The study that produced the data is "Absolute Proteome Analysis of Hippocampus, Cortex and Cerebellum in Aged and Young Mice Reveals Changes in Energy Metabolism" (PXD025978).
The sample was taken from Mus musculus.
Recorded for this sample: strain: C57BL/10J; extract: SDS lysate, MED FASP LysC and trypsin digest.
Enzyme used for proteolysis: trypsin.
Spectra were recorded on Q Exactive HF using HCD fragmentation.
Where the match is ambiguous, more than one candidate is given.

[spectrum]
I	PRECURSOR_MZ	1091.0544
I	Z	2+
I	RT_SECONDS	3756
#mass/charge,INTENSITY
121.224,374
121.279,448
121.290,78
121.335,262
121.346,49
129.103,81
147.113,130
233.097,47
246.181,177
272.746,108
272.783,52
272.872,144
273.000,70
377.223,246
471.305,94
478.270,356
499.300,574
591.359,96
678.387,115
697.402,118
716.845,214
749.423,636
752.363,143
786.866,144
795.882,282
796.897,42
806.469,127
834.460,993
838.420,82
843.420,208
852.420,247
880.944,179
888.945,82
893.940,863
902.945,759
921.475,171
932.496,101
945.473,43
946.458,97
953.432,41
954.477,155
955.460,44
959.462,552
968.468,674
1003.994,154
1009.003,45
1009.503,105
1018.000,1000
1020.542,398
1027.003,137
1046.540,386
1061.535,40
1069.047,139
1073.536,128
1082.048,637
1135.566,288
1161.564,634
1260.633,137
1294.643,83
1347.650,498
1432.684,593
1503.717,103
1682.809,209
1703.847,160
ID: GRVSVPTHPDDVGDASLTMVK, 0.99
Modified residues: none; Formula: C92H153N27O32S; Calculated monoisotopic mass: 2180.0896 Da; Taxon: Mus musculus; Precursor neutral mass: 2180.094 Da; Order not fixed by the main ion series: G1-V5, P6-T7, P9-D10, G13-D14
Matched peaks:
mz,ion
147.113,y1
246.181,y2
377.223,y3
478.270,y4
591.359,y5
678.387,y6
749.423,y7
921.475,y9
1020.542,y10
1135.566,y11
1347.650,y13
1682.809,y16
499.300,b5
697.402,b7
834.460,b8
1046.540,b10
1161.564,b11
1260.633,b12
1432.684,b14
716.845,b14^2
1503.717,b15
752.363,b15^2
795.882,b16^2
1703.847,b17
852.420,b17^2
902.945,b18^2
968.468,b19^2
1018.000,b20^2
129.103,y1-18
786.866,b16-18^2
843.420,b17-18^2
893.940,b18-18^2
959.462,b19-18^2
1009.003,b20-18^2
471.305,a5
806.469,a8
1082.048,parent-18^2
233.097,int TM
1009.503,b20-18^2+i